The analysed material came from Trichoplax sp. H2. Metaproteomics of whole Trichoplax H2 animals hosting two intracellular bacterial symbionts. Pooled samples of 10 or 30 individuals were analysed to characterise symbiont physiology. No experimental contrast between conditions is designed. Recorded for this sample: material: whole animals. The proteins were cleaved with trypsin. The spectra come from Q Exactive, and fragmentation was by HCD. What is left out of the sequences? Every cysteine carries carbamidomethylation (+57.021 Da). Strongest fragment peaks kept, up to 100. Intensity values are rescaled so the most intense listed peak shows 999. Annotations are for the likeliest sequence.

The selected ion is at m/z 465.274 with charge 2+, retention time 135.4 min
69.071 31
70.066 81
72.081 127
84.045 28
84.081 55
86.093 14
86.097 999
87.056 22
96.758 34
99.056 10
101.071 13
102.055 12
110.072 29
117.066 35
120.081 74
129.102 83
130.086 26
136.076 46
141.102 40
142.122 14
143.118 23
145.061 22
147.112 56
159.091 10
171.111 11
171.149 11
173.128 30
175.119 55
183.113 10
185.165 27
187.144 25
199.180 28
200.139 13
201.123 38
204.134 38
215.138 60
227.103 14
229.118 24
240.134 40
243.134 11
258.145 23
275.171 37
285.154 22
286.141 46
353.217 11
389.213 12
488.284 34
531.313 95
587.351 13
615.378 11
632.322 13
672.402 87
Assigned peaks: {"y1": 147.11, "y2": 204.13, "y3": 275.17, "y6": 615.38, "y7": 672.40, "b2": 145.06, "b3": 258.15, "y1-H2O": 129.10, "y1-NH3": 130.09, "b3-H2O": 240.13, "a2": 117.07, "internal-IG-CO": 143.12, "internal-IG": 171.11, "internal-SI-CO": 173.13, "internal-SI-H2O": 183.11, "internal-SI": 201.12, "internal-GLN": 285.15, "imm(K-NH3)": 84.08, "imm(L/I)": 86.10, "imm(N)": 87.06}
ID: GSIGLNLAGK
Confidence: secure, 99%
Molecular formula: C40H72N12O13 | Calculated mass: 928.5342 Da | Matched intensity: 61% | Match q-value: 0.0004 | Protein: RCC1-like domain-containing protein (TRIADDRAFT_58118, B3S0X4) | Position in protein: 158-167 | Order not shown by the fragments: G1-S2, L5-L7